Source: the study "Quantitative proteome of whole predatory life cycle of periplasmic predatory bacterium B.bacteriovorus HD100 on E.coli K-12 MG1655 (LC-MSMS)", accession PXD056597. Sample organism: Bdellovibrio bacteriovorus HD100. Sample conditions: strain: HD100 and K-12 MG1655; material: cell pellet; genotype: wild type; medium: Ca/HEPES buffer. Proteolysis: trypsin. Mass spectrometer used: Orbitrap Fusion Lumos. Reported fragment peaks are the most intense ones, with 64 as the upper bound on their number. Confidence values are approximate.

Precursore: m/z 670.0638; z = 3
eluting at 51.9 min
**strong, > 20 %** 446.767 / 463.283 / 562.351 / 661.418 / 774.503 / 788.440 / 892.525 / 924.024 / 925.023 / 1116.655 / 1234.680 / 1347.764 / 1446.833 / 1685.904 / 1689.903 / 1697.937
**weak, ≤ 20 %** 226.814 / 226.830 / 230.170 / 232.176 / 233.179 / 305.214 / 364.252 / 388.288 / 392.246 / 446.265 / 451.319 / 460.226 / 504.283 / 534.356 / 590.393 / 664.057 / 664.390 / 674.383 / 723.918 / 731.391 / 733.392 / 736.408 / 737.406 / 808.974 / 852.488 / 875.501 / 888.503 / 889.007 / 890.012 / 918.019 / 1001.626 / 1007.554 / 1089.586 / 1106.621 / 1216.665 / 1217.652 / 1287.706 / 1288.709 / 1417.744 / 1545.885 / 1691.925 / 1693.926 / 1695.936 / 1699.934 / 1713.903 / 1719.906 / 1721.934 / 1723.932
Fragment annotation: y5++ 446.77 | b4+ 661.42 | b3+ 562.35 | y5+ 892.53 | b5+ 774.50 | y9+ 1347.76 | y8+ 1234.68 | b8+ 1116.66 | y10+ 1446.83 | b2+ 463.28 | b1+ 392.25 | y7+ 1106.62 | y6+ 1007.55 | y1+ 451.32 | cleaved tag 305.21 | y12++ 808.97 | y10++ 723.92 | y8-NH3+ 1217.65 | precursor-NH3+++ 664.39 | y9++ 674.38 | y5-NH3+ 875.50 | a3+ 534.36 | b7+ 1001.63 | y7-NH3+ 1089.59 | precursor-H2O+++ 664.06 | y6++ 504.28 | y8-H2O+ 1216.67 | y2-NH3+ 590.39 | a1+ 364.25
Call: [TMTpro]-SAVVIQVDGNNRK[TMTpro]
Chance of being right: 0.99
Monoisotopic mass: 2007.1722 Da
Intensity explained: 54%
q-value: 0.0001
Protein match: Branched-chain amino acid ABC transporter, amino acid-binding protein (Bd3385, Q6MHZ9)
Position in protein: 354-366
Protein's organism: Bdellovibrio bacteriovorus
Residues whose order the peaks leave open: G9-R12